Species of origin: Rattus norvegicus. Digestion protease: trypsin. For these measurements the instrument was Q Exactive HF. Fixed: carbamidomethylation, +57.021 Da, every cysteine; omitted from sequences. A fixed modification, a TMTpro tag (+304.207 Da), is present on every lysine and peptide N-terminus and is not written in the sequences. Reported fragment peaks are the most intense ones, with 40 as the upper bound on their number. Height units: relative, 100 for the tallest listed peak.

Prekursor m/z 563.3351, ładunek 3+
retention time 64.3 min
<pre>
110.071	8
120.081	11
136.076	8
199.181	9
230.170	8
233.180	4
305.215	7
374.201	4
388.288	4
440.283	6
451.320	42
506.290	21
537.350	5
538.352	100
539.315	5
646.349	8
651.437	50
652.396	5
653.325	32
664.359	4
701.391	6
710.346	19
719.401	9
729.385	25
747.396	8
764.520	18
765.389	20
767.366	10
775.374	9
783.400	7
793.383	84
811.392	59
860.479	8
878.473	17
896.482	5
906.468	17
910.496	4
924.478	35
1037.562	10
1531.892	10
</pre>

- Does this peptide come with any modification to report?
  Yes (oxidation on M4).

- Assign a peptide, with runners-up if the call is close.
  GSGM[Oxidation]GTLLISK
How sure: confident, 99%

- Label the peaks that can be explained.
  538.352 y2, 793.383 b6-H2O, 811.392 b6, 651.437 y3, 451.320 y1, 924.478 b7, 653.325 b4, 506.290 b3, 710.346 b5, 764.520 y4, 906.468 b7-H2O, 1037.562 b8, 860.479 b7-CH4SO, 646.349 b5-CH4SO, 747.396 b6-CH4SO, 305.215 intact tag, 783.400 a6, 896.482 a7

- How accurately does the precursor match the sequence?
  Using the theoretical m/z of 563.3351, one obtains an error of 0.0 ppm.